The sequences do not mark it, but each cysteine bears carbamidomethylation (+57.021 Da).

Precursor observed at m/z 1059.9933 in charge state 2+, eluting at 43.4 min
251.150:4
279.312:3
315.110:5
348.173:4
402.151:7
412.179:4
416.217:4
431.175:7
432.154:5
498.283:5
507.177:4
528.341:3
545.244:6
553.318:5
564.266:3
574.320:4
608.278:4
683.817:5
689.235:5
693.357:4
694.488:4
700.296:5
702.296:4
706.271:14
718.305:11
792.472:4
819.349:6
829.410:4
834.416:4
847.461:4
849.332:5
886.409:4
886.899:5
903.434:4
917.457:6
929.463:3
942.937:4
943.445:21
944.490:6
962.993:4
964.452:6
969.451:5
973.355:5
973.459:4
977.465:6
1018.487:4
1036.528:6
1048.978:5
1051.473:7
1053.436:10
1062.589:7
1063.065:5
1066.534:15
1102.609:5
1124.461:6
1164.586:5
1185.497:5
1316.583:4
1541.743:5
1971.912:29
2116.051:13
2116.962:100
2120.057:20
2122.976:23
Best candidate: GCDVILSHIAPTNYDDLSE (moderate, 70%)
Annotated peaks: 348.173 y3 +LSE, 1053.436 y9, 1124.461 y10 +A, 432.154 b4, 545.244 b5 +I, 1066.534 b10, 1541.743 b14, 886.409 b16^2 +DD, 942.937 b17^2 +L, 1971.912 b18 +S, 977.465 b18-H2O^2, 1051.473 precursor-NH3^2

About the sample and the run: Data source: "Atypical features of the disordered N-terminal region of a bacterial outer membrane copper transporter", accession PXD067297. Taxon: Caulobacter vibrioides NA1000. Conditions of this sample: strain: NA1000; medium: PYE. Digestion protease: trypsin. Which instrument? timsTOF Pro.